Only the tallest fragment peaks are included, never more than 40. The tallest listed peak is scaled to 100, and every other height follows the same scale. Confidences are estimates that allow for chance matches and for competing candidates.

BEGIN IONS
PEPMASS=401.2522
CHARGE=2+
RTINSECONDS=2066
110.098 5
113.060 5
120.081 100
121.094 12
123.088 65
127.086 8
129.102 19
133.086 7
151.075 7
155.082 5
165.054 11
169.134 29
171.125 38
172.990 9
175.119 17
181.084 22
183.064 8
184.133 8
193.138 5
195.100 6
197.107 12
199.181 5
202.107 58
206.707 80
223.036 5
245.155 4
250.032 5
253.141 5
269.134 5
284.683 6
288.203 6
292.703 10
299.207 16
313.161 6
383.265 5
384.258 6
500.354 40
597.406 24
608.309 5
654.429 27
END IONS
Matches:
1) FGPVLIR [high]
PTMs: none; Formula: C39H64N10O8; Monoisotopic mass: 800.4909 Da; Intensity explained: 33%; Measured neutral mass: 800.490 Da
Peak annotations:
120.081	imm F
175.119	y1
288.203	y2
299.207	y5 2+
384.258	y3-NH3
500.354	y4
597.406	y5
654.429	y6

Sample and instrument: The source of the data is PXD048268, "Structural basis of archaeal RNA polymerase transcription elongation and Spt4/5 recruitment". The biological source of the sample is Pyrococcus furiosus. Conditions of this sample: strain: HisOnly; material: His-tag affinity eluate from cell lysate; genotype: plasmid expressing 6xHis-tag only; treatment: pulldown bait: His-tag only (control); time: 12 hours growth; medium: half-strength SME with yeast extract, peptone, pyruvate; setting: 95 °C, anaerobic. Peptides were generated by digestion with trypsin. The instrument used was Q Exactive HF.